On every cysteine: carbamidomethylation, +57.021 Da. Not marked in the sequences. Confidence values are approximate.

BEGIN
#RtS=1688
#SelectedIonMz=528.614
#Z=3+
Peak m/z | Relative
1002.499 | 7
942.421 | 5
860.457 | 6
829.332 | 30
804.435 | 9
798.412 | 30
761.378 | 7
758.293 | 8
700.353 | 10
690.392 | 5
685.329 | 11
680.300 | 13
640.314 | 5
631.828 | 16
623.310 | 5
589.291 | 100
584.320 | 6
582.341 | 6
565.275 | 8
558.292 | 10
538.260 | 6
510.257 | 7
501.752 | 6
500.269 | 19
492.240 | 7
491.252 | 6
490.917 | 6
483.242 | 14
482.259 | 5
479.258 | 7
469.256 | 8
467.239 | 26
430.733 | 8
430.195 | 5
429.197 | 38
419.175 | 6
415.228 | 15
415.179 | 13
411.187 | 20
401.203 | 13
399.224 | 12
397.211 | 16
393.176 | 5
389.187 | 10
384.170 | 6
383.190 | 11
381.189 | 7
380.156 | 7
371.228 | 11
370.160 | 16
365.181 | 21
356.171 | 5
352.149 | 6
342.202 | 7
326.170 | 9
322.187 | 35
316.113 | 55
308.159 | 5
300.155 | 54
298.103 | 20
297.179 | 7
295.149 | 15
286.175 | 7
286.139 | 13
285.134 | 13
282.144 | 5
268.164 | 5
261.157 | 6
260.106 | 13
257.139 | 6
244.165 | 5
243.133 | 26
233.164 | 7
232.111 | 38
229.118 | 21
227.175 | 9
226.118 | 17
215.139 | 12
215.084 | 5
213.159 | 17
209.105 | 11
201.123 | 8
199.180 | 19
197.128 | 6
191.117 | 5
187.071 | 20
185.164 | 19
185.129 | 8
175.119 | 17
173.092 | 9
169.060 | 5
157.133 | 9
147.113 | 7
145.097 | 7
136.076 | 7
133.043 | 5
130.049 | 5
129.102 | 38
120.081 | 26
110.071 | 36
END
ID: IAHFLGNNKPWMR, probability 0.99
Formula: C73H110N22O16S | Theoretical neutral mass: 1582.8191 Da | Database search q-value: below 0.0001 | Source protein: glycogenin glucosyltransferase (NEZAVI_LOCUS9127, A0A9P0HD30) | Location: 210-222 | Taxon: Nezara viridula | Precursor neutral mass: 1582.820 Da | Order not shown by the fragments: G6-K9, W11-M12
Matched peaks:
y1 175.119
y3 492.240
y4 589.291
y4 2+ 295.149
y8 1002.499
y8 2+ 501.752
y9 2+ 558.292
y10 2+ 631.828
y11 2+ 700.353
y11 3+ 467.239
y12 3+ 490.917
b2 185.129
b3 322.187
b4 469.256
b5 582.341
y10-NH3 2+ 623.310
a2 157.133
int. AHF 356.171
int. PWM 415.179
H immonium 110.071
F immonium 120.081
y12 3+ iso1 491.252

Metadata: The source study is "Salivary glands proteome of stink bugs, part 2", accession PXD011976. The sample was sourced from Nezara viridula. The sample: material: salivary glands; sex and stage: mature female; extract: soluble protein extract, trypsin digest. Protease: trypsin. Run on Q Exactive Plus.